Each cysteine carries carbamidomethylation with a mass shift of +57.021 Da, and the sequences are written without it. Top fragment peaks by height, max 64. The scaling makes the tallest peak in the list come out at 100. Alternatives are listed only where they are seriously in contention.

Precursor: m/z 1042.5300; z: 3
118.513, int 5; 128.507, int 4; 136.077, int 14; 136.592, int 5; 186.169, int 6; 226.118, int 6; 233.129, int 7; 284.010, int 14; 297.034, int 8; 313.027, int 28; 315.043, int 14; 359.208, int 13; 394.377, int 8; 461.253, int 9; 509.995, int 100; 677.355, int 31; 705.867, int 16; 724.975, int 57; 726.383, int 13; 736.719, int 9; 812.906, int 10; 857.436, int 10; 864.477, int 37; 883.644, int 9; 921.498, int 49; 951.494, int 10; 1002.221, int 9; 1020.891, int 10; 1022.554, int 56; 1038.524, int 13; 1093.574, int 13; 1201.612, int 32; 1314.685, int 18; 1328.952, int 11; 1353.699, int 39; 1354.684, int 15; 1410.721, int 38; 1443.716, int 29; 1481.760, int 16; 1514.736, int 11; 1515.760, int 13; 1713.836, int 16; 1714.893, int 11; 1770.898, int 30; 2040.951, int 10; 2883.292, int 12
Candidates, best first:
* LSLQERPAGSYLEAQAGPYATGPASHISPR with an M+1 precursor [65%]
* LSLQ[Deamidated]ERPAGSYLEAQAGPYATGPASHISPR [15%]
* LSLQERPAGSYLEAQ[Deamidated]AGPYATGPASHISPR [10%]
Source protein: Calcium/calmodulin-dependent protein kinase kinase 1 (CAMKK1, Q8N5S9) | Protein positions: 73-102 | Organism: Homo sapiens
Assigned peaks for the leading candidate: 136.592 y2²⁺; 359.208 y3; 864.477 y8; 921.498 y9; 461.253 y9²⁺; 1022.554 y10; 1093.574 y11; 1353.699 y13; 677.355 y13²⁺; 1410.721 y14; 705.867 y14²⁺; 1481.760 y15; 1714.893 b16; 226.118 internal-PAG; 136.077 Y immonium

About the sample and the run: Organism(s): Homo sapiens. Digestion was done with trypsin. The data were collected using HCD fragmentation.